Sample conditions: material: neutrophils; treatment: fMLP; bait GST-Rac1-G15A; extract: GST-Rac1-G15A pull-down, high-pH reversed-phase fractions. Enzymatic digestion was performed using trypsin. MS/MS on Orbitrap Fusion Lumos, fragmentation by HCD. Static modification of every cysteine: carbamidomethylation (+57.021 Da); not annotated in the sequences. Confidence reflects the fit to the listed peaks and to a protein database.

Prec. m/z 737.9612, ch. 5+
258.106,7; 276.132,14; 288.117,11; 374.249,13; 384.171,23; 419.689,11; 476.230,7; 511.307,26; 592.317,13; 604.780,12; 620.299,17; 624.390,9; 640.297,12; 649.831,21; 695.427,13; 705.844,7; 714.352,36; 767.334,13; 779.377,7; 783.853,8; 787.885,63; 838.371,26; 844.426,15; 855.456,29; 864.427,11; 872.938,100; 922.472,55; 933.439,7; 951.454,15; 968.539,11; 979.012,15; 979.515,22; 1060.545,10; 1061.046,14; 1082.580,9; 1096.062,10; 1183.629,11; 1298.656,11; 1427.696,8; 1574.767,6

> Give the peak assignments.
374.249: y3 +AKR
511.307: y4 +H
624.390: y5 +I
695.427: y6 +A
855.456: y7 +C
968.539: y8 +L
1082.580: y9 +N
1183.629: y10 +T
592.317: y10^2
1298.656: y11 +D
649.831: y11^2
1427.696: y12 +E
714.352: y12^2
1574.767: y13 +F
787.885: y13^2
844.426: y14^2 +L
872.938: y15^2 +G
922.472: y16^2 +V
979.012: y17^2 +L
1060.545: y18^2 +Y
1096.062: y19^2 +A
276.132: b2 +FQ
620.299: b6
767.334: b7 +M[Oxidation]
838.371: b8 +A
951.454: b9 +L
705.844: y12-NH3^2
779.377: y13-NH3^2
864.427: y15-NH3^2
933.439: b9-H2O
258.106: int. QE
288.117: int. EAS
979.515: y17^2 iso1
1061.046: y18^2 iso1

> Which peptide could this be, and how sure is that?
FQSSAVM[Oxidation]ALQEASEAYLVGLFEDTNLCAIHAKR
Certainty: high, 99%
Other contenders: nothing close